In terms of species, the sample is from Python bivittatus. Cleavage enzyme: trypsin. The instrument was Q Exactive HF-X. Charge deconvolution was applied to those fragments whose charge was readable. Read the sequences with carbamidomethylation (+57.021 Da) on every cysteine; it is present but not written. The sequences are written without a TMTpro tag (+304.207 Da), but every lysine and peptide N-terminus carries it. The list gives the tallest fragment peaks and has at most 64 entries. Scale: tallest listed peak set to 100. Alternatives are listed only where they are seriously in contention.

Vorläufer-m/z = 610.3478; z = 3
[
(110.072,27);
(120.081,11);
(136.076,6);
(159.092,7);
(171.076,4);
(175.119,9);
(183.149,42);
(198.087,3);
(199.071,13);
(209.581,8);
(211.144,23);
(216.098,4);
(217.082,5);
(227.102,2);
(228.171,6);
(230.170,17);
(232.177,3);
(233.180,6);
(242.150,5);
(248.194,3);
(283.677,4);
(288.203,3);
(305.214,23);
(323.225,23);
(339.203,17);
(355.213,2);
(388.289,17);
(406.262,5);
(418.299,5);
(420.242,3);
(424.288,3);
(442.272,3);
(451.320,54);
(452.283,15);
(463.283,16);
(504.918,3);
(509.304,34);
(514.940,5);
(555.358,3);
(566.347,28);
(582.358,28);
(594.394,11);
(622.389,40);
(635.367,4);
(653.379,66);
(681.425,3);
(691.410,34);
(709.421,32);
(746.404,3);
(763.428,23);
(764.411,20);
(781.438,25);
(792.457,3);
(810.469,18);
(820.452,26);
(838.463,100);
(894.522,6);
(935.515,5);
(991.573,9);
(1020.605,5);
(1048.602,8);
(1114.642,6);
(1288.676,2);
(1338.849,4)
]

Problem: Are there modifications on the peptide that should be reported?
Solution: No.

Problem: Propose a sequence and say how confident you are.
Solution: FGISEPLQSDK
Confidence in the match: 99%
Could also be: none close

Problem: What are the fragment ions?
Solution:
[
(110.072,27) none;
(120.081,11) F immonium;
(136.076,6) none;
(159.092,7) none;
(171.076,4) none;
(175.119,9) none;
(183.149,42) internal PL-CO;
(198.087,3) internal QS-H2O;
(199.071,13) internal SE-H2O;
(209.581,8) none;
(211.144,23) internal PL;
(216.098,4) internal QS;
(217.082,5) internal SE;
(227.102,2) internal EP;
(228.171,6) none;
(230.170,17) none;
(232.177,3) none;
(233.180,6) none;
(242.150,5) internal LQ;
(248.194,3) none;
(283.677,4) y2++;
(288.203,3) none;
(305.214,23) intact tag;
(323.225,23) none;
(339.203,17) internal PLQ;
(355.213,2) none;
(388.289,17) none;
(406.262,5) none;
(418.299,5) none;
(420.242,3) none;
(424.288,3) a1+;
(442.272,3) none;
(451.320,54) y1+;
(452.283,15) b1+;
(463.283,16) none;
(504.918,3) none;
(509.304,34) b2+;
(514.940,5) none;
(555.358,3) none;
(566.347,28) y2+;
(582.358,28) none;
(594.394,11) a3+;
(622.389,40) b3+;
(635.367,4) y3-H2O+;
(653.379,66) y3+;
(681.425,3) a4+;
(691.410,34) b4-H2O+;
(709.421,32) b4+;
(746.404,3) none;
(763.428,23) y4-H2O+;
(764.411,20) y4-NH3+;
(781.438,25) y4+;
(792.457,3) none;
(810.469,18) a5+;
(820.452,26) b5-H2O+;
(838.463,100) b5+;
(894.522,6) y5+;
(935.515,5) b6+;
(991.573,9) y6+;
(1020.605,5) a7+;
(1048.602,8) b7+;
(1114.642,6) none;
(1288.676,2) none;
(1338.849,4) none
]